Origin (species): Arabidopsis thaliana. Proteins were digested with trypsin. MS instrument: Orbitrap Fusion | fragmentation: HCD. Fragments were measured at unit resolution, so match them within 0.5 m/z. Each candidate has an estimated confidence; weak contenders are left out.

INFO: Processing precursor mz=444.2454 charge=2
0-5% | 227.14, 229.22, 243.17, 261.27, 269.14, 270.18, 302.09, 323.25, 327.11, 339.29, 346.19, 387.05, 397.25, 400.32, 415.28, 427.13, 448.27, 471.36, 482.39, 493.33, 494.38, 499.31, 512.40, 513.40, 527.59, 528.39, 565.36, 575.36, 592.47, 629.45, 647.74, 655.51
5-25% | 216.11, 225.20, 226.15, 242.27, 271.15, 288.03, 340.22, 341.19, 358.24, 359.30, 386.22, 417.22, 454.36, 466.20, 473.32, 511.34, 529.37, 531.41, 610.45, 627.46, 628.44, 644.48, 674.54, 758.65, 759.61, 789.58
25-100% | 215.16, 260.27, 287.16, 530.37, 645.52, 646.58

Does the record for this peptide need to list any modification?
No, none to report.

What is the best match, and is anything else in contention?
ELDGNVLK (confidence 99%)

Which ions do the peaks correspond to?
215.16 = a2; 225.20 = b2-H2O; 242.27 = y2-H2O; 260.27 = y2; 340.22 = b3-H2O; 358.24 = b3; 359.30 = y3; 397.25 = b4-H2O; 415.28 = b4; 473.32 = y4; 511.34 = b5-H2O; 513.40 = y5-NH3; 529.37 = b5; 530.37 = y5; 531.41 = y5 isotope; 610.45 = b6-H2O; 627.46 = y6-H2O; 628.44 = b6; 629.45 = b6 isotope; 645.52 = y6; 646.58 = y6 isotope; 758.65 = y7; 759.61 = y7 isotope